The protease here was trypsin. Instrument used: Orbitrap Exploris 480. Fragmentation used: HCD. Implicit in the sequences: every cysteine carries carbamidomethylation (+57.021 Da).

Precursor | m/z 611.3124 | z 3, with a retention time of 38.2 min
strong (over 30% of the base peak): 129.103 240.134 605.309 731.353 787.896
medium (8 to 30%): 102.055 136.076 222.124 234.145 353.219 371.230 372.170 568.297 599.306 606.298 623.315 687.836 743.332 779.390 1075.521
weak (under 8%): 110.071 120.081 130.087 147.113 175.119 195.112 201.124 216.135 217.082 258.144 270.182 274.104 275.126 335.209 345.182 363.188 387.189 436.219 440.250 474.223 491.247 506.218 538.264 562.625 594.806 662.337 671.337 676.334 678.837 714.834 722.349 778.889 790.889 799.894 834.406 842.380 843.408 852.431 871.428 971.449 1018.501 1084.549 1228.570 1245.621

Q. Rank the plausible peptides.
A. EKLSEGLGFKHDQESK, 99%

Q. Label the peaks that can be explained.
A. 102.055 (a1); 110.071 (Imm-H); 120.081 (Imm-F); 129.103 (y1-H2O); 130.087 (y1-NH3); 147.113 (y1); 201.124 (internal LS); 216.135 (y2-H2O); 217.082 (internal SE); 234.145 (y2); 240.134 (b2-H2O); 258.144 (b2); 274.104 (internal SEG); 345.182 (y3-H2O); 353.219 (b3-H2O); 363.188 (y3); 371.230 (b3); 372.170 (y6++); 387.189 (internal LSEG); 436.219 (y7++); 440.250 (b4-H2O); 474.223 (y4-NH3); 491.247 (y4); 538.264 (y9++); 568.297 (y15+++); 594.806 (y10++); 605.309 (parent-H2O+++); 623.315 (y11++); 662.337 (b12-H2O++); 678.837 (y12-H2O++); 687.836 (y12++); 722.349 (y13-H2O++); 731.353 (y13++); 743.332 (y6); 778.889 (y14-H2O++); 779.390 (y14-H2O++ isotope); 787.896 (y14++); 790.889 (b14-H2O++); 799.894 (b14++); 834.406 (b15-H2O++); 843.408 (b15++); 871.428 (y7); 1018.501 (y8); 1075.521 (y9); 1245.621 (y11)